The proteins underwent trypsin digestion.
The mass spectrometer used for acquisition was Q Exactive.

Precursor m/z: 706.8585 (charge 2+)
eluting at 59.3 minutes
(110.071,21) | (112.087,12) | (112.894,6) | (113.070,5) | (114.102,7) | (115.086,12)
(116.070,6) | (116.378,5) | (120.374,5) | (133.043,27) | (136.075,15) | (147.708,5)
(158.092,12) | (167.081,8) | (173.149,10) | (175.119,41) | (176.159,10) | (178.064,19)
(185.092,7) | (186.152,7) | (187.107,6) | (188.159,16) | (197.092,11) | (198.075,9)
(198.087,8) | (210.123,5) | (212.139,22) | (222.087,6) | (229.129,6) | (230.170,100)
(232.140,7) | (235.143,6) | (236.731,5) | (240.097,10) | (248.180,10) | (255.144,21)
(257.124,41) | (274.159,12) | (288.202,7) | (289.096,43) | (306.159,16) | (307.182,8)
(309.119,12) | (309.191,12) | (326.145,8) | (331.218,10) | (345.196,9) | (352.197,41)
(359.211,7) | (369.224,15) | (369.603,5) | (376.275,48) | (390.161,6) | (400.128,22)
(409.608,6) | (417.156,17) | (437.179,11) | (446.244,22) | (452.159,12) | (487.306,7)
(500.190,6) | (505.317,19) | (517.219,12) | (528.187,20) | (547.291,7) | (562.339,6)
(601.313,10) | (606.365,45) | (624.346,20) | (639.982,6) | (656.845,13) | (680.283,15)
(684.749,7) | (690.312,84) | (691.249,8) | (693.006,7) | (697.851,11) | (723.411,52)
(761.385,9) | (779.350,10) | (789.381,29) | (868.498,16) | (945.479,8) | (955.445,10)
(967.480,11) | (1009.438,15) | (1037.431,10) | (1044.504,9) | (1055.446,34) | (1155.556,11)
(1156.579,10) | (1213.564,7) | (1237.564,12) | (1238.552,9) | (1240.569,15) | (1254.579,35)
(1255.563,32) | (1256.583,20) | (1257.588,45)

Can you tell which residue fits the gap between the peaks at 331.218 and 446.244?
The distance between the peaks is 115.026, which fits the residue mass of aspartate (D), 115.027.

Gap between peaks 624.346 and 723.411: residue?
Gap 99.065: valine (V), residue mass 99.068.

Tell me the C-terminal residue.
Arginine, R.

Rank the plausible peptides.
* (+229.16)-TDEDVPSAPPR (prob. 90%)

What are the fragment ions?
112.09	imm. R-NH3
158.09	y1-NH3+
175.12	y1+
230.17	tag ion
255.14	y2-NH3+
331.22	b1+
352.20	y3-NH3+
369.22	y3+
446.24	b2+
547.29	a3+
624.35	y6+
690.31	b4+
697.85	precursor-H2O++
723.41	y7+
761.39	a5+
789.38	b5+
967.48	y9+
1044.50	b8+

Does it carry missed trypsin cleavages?
No.

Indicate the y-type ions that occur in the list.
y1, y3, y6, y7 and y9.

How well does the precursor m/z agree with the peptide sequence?
The deviation from the calculated m/z of 706.8646 is -8.6 ppm.